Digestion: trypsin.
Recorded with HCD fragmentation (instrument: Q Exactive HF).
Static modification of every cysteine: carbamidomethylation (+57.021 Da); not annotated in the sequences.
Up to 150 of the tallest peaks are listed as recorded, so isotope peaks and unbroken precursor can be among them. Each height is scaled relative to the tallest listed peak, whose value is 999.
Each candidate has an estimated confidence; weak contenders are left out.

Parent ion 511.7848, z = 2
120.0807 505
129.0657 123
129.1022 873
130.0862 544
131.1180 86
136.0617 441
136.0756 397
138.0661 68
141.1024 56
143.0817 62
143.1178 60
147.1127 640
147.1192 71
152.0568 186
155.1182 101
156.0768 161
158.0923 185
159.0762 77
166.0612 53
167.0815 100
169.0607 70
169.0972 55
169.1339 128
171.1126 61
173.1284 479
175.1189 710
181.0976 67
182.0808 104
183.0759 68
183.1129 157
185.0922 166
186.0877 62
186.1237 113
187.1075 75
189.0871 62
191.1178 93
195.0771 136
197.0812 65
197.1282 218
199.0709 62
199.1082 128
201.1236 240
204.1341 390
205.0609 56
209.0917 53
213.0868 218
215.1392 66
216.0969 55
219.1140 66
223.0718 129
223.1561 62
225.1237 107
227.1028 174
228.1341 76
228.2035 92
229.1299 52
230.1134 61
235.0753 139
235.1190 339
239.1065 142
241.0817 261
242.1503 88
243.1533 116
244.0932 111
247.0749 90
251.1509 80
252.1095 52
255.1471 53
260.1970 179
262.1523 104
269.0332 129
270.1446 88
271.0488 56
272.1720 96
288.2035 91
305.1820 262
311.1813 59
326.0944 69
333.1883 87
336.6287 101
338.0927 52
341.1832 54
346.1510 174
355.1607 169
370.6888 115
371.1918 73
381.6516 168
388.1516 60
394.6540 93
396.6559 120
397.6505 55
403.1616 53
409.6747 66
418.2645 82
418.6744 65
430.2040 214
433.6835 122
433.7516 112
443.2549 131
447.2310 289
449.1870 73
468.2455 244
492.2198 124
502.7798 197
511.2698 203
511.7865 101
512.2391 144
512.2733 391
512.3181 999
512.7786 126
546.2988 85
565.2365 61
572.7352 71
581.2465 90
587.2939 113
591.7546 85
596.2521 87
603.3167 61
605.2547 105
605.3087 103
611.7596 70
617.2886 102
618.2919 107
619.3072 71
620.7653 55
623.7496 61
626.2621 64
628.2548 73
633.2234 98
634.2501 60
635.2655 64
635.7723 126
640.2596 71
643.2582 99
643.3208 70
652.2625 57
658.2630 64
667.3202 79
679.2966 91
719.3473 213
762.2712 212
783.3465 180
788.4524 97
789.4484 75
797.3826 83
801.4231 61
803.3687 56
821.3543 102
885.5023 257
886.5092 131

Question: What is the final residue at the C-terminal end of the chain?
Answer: It is lysine (K).

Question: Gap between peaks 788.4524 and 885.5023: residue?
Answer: The gap equals 97.0499 and corresponds to proline (P), which has a residue mass of 97.0528.

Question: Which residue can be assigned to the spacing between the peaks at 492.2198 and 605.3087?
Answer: Gap of 113.0889 observed, consistent with residue mass 113.0841 for leucine or isoleucine (L/I).

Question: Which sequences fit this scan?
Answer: HPEQLITGK
Confidence: secure

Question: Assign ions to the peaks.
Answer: {"147.1127": "y1", "204.1341": "y2", "305.1820": "y3", "418.2645": "y4", "788.4524": "y7", "885.5023": "y8", "443.2549": "y8^2", "235.1190": "b2", "492.2198": "b4", "605.3087": "b5", "129.1022": "y1-H2O", "130.0862": "y1-NH3", "186.1237": "y2-H2O", "187.1075": "y2-NH3", "201.1236": "y4-NH3^2", "346.1510": "b3-H2O", "587.2939": "b5-H2O", "801.4231": "b7-H2O", "502.7798": "prec-H2O^2", "511.7865": "prec^2", "355.1607": "int(PEQ)", "371.1918": "int(EQL)", "468.2455": "int(PEQL)", "886.5092": "y8 13C"}